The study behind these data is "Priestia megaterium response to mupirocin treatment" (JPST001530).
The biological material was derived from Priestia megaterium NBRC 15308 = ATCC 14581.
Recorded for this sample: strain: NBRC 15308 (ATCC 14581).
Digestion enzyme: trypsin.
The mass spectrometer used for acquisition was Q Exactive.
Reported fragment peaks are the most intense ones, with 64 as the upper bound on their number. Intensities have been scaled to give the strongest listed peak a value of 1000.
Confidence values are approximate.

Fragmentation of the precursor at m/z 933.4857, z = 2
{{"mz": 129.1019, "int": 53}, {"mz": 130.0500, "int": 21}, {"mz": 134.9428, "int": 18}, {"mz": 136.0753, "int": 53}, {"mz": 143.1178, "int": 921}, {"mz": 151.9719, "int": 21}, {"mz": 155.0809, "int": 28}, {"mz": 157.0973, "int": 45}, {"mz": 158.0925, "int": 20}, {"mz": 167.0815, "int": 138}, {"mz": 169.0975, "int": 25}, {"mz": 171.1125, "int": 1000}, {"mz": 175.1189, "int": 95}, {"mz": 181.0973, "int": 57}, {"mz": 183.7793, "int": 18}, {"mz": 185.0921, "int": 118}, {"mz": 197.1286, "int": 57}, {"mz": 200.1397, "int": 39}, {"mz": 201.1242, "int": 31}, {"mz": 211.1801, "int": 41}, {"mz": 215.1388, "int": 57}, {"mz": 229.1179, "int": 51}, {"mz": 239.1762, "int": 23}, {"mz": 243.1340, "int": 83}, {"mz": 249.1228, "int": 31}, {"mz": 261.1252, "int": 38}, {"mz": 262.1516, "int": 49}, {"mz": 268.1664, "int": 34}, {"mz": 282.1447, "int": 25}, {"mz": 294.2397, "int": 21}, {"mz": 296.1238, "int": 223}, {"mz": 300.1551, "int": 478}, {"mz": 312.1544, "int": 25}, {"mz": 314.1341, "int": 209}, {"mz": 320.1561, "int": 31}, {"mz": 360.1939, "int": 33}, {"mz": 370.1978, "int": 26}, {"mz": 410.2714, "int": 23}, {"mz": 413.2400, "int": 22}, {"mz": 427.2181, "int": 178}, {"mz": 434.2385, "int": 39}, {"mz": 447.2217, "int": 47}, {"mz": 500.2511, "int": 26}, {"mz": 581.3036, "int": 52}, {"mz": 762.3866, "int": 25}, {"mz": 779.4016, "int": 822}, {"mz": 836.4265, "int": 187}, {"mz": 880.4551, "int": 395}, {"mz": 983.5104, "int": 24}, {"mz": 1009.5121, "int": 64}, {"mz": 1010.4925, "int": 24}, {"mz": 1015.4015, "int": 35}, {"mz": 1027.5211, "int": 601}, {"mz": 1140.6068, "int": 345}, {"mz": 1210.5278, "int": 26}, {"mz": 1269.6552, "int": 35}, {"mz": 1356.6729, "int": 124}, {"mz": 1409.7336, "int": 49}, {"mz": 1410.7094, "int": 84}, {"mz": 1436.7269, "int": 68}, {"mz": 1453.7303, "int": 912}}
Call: AVELPSELFTPTFTASR - almost certain
PTMs: none
Formula: C85H132N20O27
Theoretical neutral mass: 1864.9571 Da
Mass error: -0.1 ppm
Matched intensity: 86%
Protein: Citrate synthase (citA, A0A0B6ASD9)
Protein positions: 317-333
Precursor neutral mass: 1864.957 Da
Peak assignments:
  175.1189 y1
  262.1516 y2
  434.2385 y4
  581.3036 y5
  779.4016 y7
  880.4551 y8
  1027.5211 y9
  1140.6068 y10
  1269.6552 y11
  1356.6729 y12
  1453.7303 y13
  171.1125 b2
  300.1551 b3
  413.2400 b4
  158.0925 y1-NH3
  762.3866 y7-NH3
  1009.5121 y9-H2O
  1010.4925 y9-NH3
  282.1447 b3-H2O
  143.1178 a2
  157.0973 internal PS-CO
  167.0815 internal PS-H2O
  185.0921 internal PS
  201.1242 internal VE-CO
  215.1388 internal EL-CO
  229.1179 internal VE
  243.1340 internal EL
  249.1228 internal FT
  296.1238 internal PSE-H2O
  314.1341 internal PSE
  427.2181 internal ELPS
  447.2217 internal FTPT